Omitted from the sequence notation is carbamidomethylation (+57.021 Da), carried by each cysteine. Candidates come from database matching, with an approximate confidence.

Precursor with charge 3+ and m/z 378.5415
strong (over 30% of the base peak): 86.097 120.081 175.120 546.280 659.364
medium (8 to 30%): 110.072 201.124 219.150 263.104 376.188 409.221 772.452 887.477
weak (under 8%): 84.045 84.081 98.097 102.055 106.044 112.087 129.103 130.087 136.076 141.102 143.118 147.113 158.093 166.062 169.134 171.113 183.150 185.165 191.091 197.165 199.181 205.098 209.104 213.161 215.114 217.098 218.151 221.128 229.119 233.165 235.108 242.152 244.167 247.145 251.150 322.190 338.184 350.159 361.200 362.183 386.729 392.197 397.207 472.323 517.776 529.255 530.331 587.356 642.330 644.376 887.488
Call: VFDLIHAYR (99%)
Elemental formula: C54H80N14O13
Mass error: -0.2 ppm
Share of listed intensity explained: 82%
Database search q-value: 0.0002
Neutral mass: 1132.603 Da
Order not shown by the fragments: none
Fragment matches: 175.120 is y1, 338.184 is y2, 409.221 is y3, 546.280 is y4, 659.364 is y5, 772.452 is y6, 386.729 is y6^2, 887.477 is y7, 517.776 is y8^2, 247.145 is b2, 158.093 is y1-NH3, 392.197 is y3-NH3, 529.255 is y4-NH3, 219.150 is a2, 201.124 is internal DL-CO, 209.104 is internal HA, 229.119 is internal DL, 235.108 is internal AY, 251.150 is internal IH, 263.104 is internal FD, 322.190 is internal IHA, 376.188 is internal FDL, 86.097 is Imm-L/I, 110.072 is Imm-H, 112.087 is Imm-R-NH3, 120.081 is Imm-F, 136.076 is Imm-Y

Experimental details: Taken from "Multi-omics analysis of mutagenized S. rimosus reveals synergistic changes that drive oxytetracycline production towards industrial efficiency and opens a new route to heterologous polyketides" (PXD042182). Sample: Streptomyces rimosus subsp. rimosus. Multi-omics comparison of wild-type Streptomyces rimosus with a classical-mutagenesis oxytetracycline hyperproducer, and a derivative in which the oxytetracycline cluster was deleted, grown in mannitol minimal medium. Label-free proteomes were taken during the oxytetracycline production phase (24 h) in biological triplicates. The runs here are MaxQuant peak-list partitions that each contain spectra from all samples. Sample conditions: material: cells. Digest: trypsin. Note that the instrument was Q Exactive HF. Peaks come from MaxQuant's processed lists, in which most multiply charged fragments are given as 1+.